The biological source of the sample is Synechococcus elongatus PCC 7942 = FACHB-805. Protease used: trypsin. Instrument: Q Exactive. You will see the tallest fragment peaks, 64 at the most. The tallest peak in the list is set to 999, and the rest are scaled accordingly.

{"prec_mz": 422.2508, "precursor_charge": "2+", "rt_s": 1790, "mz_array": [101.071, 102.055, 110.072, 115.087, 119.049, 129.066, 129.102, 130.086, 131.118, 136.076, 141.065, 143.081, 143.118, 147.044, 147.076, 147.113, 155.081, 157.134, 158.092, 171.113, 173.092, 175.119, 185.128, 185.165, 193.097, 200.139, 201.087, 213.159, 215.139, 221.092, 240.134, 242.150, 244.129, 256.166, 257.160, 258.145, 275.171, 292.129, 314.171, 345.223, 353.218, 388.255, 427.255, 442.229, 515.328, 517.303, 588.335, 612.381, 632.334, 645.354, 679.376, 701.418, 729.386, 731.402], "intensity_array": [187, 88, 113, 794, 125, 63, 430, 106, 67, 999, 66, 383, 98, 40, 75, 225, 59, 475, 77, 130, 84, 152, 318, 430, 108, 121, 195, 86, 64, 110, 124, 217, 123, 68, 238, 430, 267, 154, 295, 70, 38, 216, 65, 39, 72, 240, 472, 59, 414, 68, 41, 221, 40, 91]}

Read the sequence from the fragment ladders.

The precursor, m/z 422.2508 with charge state 2+, has neutral mass 842.487 Da.

The y ions, taken from the C-terminus, build up from water plus a proton (19.018):
y1 147.113: +128.095 = K
y2 275.171: +128.058 = Q
y3 388.255: +113.084 = L/I
y4 517.303: +129.048 = E
y5 588.335: +71.032 = A
y6 701.418: +113.083 = L/I
Subtracting the last y ion from MH+: 142.08 = tentatively A + A

b series from the N-terminal end, starting value H+ (1.007):
b2 143.081: +142.074 = tentatively A + A
b3 256.166: +113.085 = L/I

Reading, N- to C-terminus: <gap 142.074>LAELQK (unresolved stretches are given as masses). I and L are not distinguished.

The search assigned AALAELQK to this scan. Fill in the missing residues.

- AA: calculated 142.074, observed 142.074
Total: 842.486 Da calculated, 842.487 Da from the precursor.

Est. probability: 99%
Annotation: 147.113 -> y_1; 275.171 -> y_2; 388.255 -> y_3; 517.303 -> y_4; 588.335 -> y_5; 701.418 -> y_6; 143.081 -> b_2; 256.166 -> b_3; 129.102 -> y_1-H2O; 130.086 -> y_1-NH3; 257.160 -> y_2-H2O; 258.145 -> y_2-NH3; 679.376 -> b_7-H2O; 115.087 -> a_2; 314.171 -> internal-LAE; 427.255 -> internal-LAEL; 442.229 -> internal-AELQ; 101.071 -> imm. Q; 102.055 -> imm. E